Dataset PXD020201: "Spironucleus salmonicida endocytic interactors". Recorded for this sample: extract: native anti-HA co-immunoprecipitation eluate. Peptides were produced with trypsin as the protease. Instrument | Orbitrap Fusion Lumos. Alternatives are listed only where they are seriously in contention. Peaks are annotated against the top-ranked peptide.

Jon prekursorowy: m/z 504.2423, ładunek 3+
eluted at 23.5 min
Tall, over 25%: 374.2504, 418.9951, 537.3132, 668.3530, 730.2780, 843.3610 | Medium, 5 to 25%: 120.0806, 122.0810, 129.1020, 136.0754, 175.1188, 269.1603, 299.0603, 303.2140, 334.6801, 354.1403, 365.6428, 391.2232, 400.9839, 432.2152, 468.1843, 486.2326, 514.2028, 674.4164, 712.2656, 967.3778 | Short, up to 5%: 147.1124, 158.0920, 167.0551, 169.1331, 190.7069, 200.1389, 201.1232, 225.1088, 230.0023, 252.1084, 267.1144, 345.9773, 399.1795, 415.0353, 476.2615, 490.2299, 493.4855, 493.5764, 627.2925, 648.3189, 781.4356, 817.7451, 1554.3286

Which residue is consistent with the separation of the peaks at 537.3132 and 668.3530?
The gap comes to 131.0398. The residue that fits is methionine (M), residue mass 131.0405.

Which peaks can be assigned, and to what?
y1 (175.1188); y2 (303.2140); y3 (374.2504); y4 (537.3132); y4 2+ (269.1603); y5 (668.3530); y5 2+ (334.6801); y6 (781.4356); y6 2+ (391.2232); y10 3+ (432.2152); b3 (354.1403); b4 (468.1843); b6 (730.2780); b6 2+ (365.6428); b7 (843.3610); y1-NH3 (158.0920); b6-H2O (712.2656); int AK (200.1389); int HN (252.1084); int HNF (399.1795); int NFDL (490.2299); int DHNF (514.2028); imm(F) (120.0806); imm(Y) (136.0754)

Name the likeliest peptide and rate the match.
TDHNFDLMYAKR
Probability correct: 0.99